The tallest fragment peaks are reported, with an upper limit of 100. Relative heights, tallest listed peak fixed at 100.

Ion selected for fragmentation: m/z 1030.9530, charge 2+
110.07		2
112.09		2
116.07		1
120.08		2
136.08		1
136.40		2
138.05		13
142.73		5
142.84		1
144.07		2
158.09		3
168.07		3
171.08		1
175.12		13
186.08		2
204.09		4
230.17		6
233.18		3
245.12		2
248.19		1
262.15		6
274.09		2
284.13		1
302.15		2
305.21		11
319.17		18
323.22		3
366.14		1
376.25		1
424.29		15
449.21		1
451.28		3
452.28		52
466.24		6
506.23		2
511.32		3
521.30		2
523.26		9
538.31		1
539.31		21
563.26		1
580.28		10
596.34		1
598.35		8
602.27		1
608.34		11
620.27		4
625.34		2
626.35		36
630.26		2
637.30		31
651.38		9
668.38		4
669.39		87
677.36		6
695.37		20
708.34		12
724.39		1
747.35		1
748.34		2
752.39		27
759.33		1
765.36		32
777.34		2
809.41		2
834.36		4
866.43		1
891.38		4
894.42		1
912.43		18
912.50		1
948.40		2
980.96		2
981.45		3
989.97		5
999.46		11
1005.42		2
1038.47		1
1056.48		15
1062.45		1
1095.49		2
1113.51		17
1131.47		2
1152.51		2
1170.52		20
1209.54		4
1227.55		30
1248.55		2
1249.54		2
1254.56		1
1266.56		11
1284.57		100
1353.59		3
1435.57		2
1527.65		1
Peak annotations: 112.09 is immonium R-NH3, 120.08 is immonium F, 158.09 is y1-NH3, 175.12 is y1, 245.12 is y2-NH3, 262.15 is y2, 302.15 is y3-NH3, 305.21 is cleaved tag, 319.17 is y3, 424.29 is a1, 449.21 is y4-NH3, 452.28 is b1, 466.24 is y4, 506.23 is y5-NH3, 511.32 is a2, 521.30 is b2-H2O, 523.26 is y5, 539.31 is b2, 563.26 is y6-NH3, 580.28 is y6, 598.35 is a3, 608.34 is b3-H2O, 620.27 is y7-NH3, 626.35 is b3, 637.30 is y7, 708.34 is y8, 747.35 is y9-H2O, 748.34 is y9-NH3, 759.33 is b4-H2O, 765.36 is y9, 777.34 is b4, 834.36 is b5, 891.38 is b6, 894.42 is y10-H2O, 912.43 is y10, 948.40 is b7, 981.45 is y11-H2O, 999.46 is y11, 1005.42 is b8, 1038.47 is y12-H2O, 1056.48 is y12, 1062.45 is b9, 1095.49 is y13-H2O, 1113.51 is y13, 1131.47 is b10-H2O, 1152.51 is y14-H2O, 1170.52 is y14, 1209.54 is y15-H2O, 1227.55 is y15, 1266.56 is y16-H2O, 1284.57 is y16, 1435.57 is y17
Plausible peptides:
  [TMTpro]-FSSC[Trioxidation]GGGGGSFGAGGGFGSR	0.90
Matched intensity: 71%
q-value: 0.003
Source protein: Keratin, type II cytoskeletal 1 (KRT1, P04264)
Neutral mass: 2059.891 Da
Order taken from the database: none

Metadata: Sample origin: Homo sapiens. The proteins had been digested by trypsin. Note that the data were acquired on Orbitrap Exploris 480 with HCD fragmentation.